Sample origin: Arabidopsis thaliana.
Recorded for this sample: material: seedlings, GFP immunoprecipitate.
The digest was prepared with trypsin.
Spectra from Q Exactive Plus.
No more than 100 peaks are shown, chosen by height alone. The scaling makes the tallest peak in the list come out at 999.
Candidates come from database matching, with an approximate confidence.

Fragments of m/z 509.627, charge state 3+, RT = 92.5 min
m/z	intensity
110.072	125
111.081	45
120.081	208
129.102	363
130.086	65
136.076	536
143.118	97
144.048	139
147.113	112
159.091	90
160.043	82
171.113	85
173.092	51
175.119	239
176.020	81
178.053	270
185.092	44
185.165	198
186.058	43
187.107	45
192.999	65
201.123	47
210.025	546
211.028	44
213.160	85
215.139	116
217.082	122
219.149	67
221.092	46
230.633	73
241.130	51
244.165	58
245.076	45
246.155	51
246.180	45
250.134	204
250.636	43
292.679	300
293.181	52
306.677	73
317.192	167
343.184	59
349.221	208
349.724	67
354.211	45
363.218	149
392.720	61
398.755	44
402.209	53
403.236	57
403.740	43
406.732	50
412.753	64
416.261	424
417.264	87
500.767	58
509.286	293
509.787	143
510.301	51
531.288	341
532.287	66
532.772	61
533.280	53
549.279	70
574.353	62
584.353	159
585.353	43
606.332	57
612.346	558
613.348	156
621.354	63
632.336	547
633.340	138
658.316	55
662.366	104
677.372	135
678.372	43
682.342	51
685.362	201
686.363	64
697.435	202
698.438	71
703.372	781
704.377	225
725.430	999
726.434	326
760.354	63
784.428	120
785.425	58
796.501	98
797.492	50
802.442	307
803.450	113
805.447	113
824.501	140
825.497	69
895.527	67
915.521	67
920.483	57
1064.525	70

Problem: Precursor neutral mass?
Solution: Take the m/z, subtract 1.00728, multiply what remains by 3, and you get 1525.859 Da.

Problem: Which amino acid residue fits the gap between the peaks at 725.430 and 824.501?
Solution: The peaks are 99.071 apart, matching valine (V) with residue mass 99.068.

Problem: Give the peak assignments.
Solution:
y_1 +R	175.119
y_2 +A	246.155
y_3 +A	317.192
y_4 +V	416.261
y_5 +D	531.288
y_6 +T	632.336
y_7 +A	703.372
y_8 +V	802.442
y_9 +L	915.521
b_4	402.209
b_5++ +P	250.134
b_6 +I	612.346
b_6++	306.677
b_7 +L	725.430
b_7++	363.218
b_8 +V	824.501
b_8++	412.753
b_9 +A	895.527
y_7-H2O	685.362
y_7-H2O++	343.184
y_8-H2O	784.428
y_8-H2O++	392.720
b_5-H2O++	241.130
b_7-H2O++	354.211
a_6	584.353
a_7	697.435
a_8	796.501
internal-VA-CO	143.118
internal-VA	171.113
internal-AT	173.092
internal-LV-CO	185.165
internal-LV	213.160
internal-TD	217.082
b_5++ M+1	250.636
y_4 M+1	417.264
y_5 M+1	532.287
a_6 M+1	585.353
b_6 M+1	613.348
y_6 M+1	633.340
y_7-H2O M+1	686.363
a_7 M+1	698.438
y_7 M+1	704.377
b_7 M+1	726.434
y_8-H2O M+1	785.425
y_8 M+1	803.450
b_8 M+1	825.497

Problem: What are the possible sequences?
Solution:
1) SGRTPILVATDVAAR (99%)